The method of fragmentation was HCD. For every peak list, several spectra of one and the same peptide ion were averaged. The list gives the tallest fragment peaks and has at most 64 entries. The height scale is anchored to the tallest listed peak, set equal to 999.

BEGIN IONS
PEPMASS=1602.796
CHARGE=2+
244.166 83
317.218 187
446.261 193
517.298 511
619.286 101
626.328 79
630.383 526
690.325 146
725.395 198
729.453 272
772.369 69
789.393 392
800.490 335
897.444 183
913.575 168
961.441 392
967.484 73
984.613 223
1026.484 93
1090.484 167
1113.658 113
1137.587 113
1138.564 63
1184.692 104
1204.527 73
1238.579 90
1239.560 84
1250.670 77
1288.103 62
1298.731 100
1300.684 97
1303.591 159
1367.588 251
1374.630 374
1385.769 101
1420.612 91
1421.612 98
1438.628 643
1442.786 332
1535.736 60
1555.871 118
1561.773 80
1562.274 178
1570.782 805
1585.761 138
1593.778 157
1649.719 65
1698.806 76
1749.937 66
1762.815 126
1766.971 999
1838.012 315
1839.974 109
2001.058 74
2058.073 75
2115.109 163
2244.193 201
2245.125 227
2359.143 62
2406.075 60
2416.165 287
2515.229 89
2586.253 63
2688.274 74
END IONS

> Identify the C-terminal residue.
Lysine, K.

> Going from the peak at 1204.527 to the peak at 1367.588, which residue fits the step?
The distance between the peaks is 163.061, which fits the residue mass of tyrosine (Y), 163.063.

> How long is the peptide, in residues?
It has 33 residues.

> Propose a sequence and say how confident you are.
- AKGM[Oxidation]NTAVGDEGGYAPNLGSNAEALAVIAEAVK	99%

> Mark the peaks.
317.218 is y3; 446.261 is y4; 517.298 is y5; 630.383 is y6; 729.453 is y7; 800.490 is y8; 913.575 is y9; 984.613 is y10; 1113.658 is y11; 1184.692 is y12; 1298.731 is y13; 1385.769 is y14; 1442.786 is y15; 1555.871 is y16; 1766.971 is y18; 1838.012 is y19; 2001.058 is y20; 2058.073 is y21; 2115.109 is y22; 2359.143 is y24; 2416.165 is y25; 2515.229 is y26; 619.286 is b6; 690.325 is b7; 789.393 is b8; 961.441 is b10; 1090.484 is b11; 1204.527 is b13; 1367.588 is b14; 1438.628 is b15; 1649.719 is b17; 1762.815 is b18; 1238.579 is b26²⁺; 1288.103 is b27²⁺; 2688.274 is b28; 1749.937 is y18-NH3; 626.328 is b7-CH4SO; 725.395 is b8-CH4SO; 772.369 is b8-NH3; 897.444 is b10-CH4SO; 1026.484 is b11-CH4SO; 1303.591 is b14-CH4SO; 1374.630 is b15-CH4SO; 1420.612 is b15-H2O; 1421.612 is b15-NH3; 1698.806 is b18-CH4SO; 1570.782 is parent-CH4SO²⁺; 1593.778 is parent-H2O²⁺

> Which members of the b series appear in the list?
b6, b7, b8, b10, b11, b13, b14, b15, b17, b18, b26, b27 and b28.

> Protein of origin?
Enolase (eno, P0A6P9), residues 199 to 231.